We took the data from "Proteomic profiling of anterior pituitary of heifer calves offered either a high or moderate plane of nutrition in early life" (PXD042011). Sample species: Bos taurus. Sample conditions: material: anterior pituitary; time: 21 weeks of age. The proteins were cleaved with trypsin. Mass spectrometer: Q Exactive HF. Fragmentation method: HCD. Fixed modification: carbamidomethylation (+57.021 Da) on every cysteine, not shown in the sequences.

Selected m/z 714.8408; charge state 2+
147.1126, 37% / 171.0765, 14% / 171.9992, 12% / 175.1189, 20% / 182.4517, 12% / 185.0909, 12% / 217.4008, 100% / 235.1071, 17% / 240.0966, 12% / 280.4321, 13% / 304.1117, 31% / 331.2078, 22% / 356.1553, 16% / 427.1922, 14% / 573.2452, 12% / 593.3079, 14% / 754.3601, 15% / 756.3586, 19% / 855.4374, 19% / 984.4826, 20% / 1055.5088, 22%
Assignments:
* 175.1189 = y1
* 331.2078 = y3
* 593.3079 = y5
* 756.3586 = y6
* 855.4374 = y7
* 984.4826 = y8
* 1055.5088 = y9
* 356.1553 = b4-H2O
* 427.1922 = b5-H2O
Call: ASNTAEVYFDGVR
Probability: 99%
Mass error: -0.7 ppm
Bond coverage: 7 of 12
Taxon: Bos taurus
Residues the ladder does not order: A1-T4, F9-D10, G11-V12